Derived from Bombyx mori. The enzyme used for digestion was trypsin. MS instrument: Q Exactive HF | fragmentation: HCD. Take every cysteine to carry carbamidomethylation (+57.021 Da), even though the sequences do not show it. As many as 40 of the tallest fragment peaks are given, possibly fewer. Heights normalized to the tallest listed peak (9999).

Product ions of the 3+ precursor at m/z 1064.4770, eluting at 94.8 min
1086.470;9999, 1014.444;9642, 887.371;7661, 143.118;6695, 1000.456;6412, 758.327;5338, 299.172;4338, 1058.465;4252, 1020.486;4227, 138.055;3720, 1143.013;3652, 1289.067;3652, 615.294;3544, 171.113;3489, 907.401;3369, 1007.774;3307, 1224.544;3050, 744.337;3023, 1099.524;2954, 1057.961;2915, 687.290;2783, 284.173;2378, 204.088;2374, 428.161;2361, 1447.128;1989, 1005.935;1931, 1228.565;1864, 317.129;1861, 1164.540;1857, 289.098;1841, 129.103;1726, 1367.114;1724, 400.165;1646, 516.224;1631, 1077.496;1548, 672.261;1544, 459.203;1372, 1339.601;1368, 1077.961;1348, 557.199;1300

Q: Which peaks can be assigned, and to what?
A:
284.173 y2
687.290 y5
758.327 y6
887.371 y7
1000.456 y8
1099.524 y9
1228.565 y10
1014.444 y18 2+
1057.961 y19 2+
1086.470 y20 2+
1143.013 y21 2+
1224.544 y22 2+
1289.067 y23 2+
1367.114 y25 2+
1447.128 y26 2+
1007.774 y27 3+
171.113 b2
299.172 b3
459.203 b4
516.224 b5
615.294 b6
744.337 b7
907.401 b8
1020.486 b9
1164.540 b11
129.103 y1-H2O
1339.601 y11-NH3
1005.935 y18-NH3 2+
1077.961 y20-NH3 2+
143.118 a2
1058.465 p-H2O 3+
289.098 internal QC
317.129 internal CGV

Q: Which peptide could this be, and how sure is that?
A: AVQCGVEYIGSPSGSNNDQEVIEACNEHK
Estimated probability: 0.99